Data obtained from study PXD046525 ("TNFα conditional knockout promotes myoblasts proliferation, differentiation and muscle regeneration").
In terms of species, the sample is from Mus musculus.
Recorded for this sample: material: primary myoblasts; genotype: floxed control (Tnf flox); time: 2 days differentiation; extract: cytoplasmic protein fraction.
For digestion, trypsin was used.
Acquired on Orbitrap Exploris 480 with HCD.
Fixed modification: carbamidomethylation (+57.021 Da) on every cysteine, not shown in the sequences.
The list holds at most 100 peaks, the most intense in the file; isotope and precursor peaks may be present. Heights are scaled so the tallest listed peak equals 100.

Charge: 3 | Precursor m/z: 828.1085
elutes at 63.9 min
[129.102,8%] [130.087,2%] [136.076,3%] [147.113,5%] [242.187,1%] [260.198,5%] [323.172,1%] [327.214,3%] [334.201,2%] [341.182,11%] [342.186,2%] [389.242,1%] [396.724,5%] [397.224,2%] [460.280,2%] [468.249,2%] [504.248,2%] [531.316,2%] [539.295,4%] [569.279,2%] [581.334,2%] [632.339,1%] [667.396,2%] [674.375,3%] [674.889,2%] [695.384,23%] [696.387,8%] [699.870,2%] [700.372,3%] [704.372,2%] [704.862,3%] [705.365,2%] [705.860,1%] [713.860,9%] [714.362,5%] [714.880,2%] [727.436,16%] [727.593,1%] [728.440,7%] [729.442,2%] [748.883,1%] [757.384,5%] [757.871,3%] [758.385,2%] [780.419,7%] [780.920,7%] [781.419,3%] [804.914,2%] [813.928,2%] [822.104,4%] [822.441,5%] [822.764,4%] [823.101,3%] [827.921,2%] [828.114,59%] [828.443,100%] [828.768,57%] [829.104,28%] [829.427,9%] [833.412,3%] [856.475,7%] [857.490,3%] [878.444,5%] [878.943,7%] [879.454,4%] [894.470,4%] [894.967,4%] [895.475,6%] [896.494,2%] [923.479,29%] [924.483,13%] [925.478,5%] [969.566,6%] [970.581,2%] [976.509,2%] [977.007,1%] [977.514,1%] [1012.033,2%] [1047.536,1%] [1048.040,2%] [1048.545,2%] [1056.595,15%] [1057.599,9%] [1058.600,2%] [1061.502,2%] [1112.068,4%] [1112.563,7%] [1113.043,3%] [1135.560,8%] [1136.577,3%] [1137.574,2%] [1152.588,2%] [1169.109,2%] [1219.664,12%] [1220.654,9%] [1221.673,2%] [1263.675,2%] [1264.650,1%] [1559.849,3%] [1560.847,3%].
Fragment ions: 147.113: y_1 +K, 260.198: y_2 +L, 389.242: y_3 +E, 460.280: y_4 +A, 531.316: y_5 +A, 727.436: y_7 +PV, 856.475: y_8 +E, 969.566: y_9 +L, 1056.595: y_10 +S, 1219.664: y_11 +Y, 674.375: y_12^2 +K, 1559.849: y_14 +PD, 780.419: y_14^2, 894.470: y_16^2 +PM, 327.214: b_3 +LGR, 539.295: b_5 +PD, 695.384: b_7 +GV, 396.724: b_8^2 +P, 923.479: b_9 +M, 1135.560: b_11 +PD, 1263.675: b_12 +K, 632.339: b_12^2, 713.860: b_13^2 +Y, 757.384: b_14^2 +S, 813.928: b_15^2 +L, 878.444: b_16^2 +E, 976.509: b_18^2 +PV, 1012.033: b_19^2 +A, 1047.536: b_20^2 +A, 1112.068: b_21^2 +E, 129.102: y_1-H2O, 130.087: y_1-NH3, 242.187: y_2-H2O, 704.862: b_13-H2O^2, 804.914: b_15-H2O^2, 667.396: a_7, 822.104: precursor-H2O^3, 828.114: precursor^3, 341.182: internal-PDK, 468.249: internal-PVAAE, 504.248: internal-PDKY, 569.279: internal-PMPDK, 581.334: internal-PVAAEL, 136.076: imm(Y), 342.186: internal-PDK M+1, 397.224: b_8^2 M+1, 696.387: b_7 M+1, 705.365: b_13-H2O^2 M+1, 714.362: b_13^2 M+1, 728.440: y_7 M+1, 729.442: y_7 M+2, 780.920: y_14^2 M+1, 781.419: y_14^2 M+2, 822.441: precursor-H2O^3 M+1, 828.443: precursor^3 M+1, 878.943: b_16^2 M+1, 894.967: y_16^2 M+1, 895.475: y_16^2 M+2, 924.483: b_9 M+1, 977.007: b_18^2 M+1, 977.514: b_18^2 M+2, 1048.040: b_20^2 M+1, 1048.545: b_20^2 M+2, 1057.599: y_10 M+1, 1058.600: y_10 M+2, 1112.563: b_21^2 M+1, 1560.847: y_14 M+1
Peptide: LGRPDGVPMPDKYSLEPVAAELK
ID confidence: 99%
Mods: none
Formula: C111H180N28O34S
Share of listed intensity explained: 74%
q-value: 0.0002
Protein: Phosphoglycerate kinase 1 (Pgk1, P09411)
Species: Mus musculus
Observed mass: 2481.304 Da
Order not fixed by the main ion series: L1-R3, P4-D5, G6-V7, P10-D11, P17-V18